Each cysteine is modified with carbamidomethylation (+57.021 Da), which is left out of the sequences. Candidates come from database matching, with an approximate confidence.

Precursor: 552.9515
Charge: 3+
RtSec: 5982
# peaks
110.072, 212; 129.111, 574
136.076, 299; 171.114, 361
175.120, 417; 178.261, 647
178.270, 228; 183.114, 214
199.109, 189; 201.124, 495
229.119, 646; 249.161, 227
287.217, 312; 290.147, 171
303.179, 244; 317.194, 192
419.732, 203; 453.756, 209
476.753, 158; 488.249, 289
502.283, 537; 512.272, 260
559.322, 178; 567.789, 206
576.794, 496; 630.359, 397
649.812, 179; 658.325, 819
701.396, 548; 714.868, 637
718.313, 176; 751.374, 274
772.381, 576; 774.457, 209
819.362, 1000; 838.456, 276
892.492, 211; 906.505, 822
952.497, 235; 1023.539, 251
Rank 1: LDLYEANHAALEAAR [99%]
Elemental formula: C72H113N21O24; Share of listed intensity explained: 53%; Cleavages seen: 12 of 14; Source protein: Probable rRNA (Guanine-N2-)-methyltransferase, small subunit protein (RHE_CH00110, Q2KE01); Protein positions: 222-236; Order not shown by the fragments: L11-E12
What each peak is:
* 110.072 = immonium H
* 136.076 = immonium Y
* 175.120 = y1
* 201.124 = a2
* 229.119 = b2
* 317.194 = y3
* 419.732 = y8++
* 476.753 = y9++
* 512.272 = y10++
* 559.322 = y5
* 567.789 = y11-H2O++
* 576.794 = y11++
* 630.359 = y6
* 649.812 = y12-NH3++
* 658.325 = y12++
* 701.396 = y7
* 714.868 = y13++
* 772.381 = y14++
* 838.456 = y8
* 952.497 = y9
* 1023.539 = y10

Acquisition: The biological material was derived from Rhizobium etli CFN 42. Enzyme used for proteolysis: trypsin. How were the spectra acquired? On LTQ, using HCD.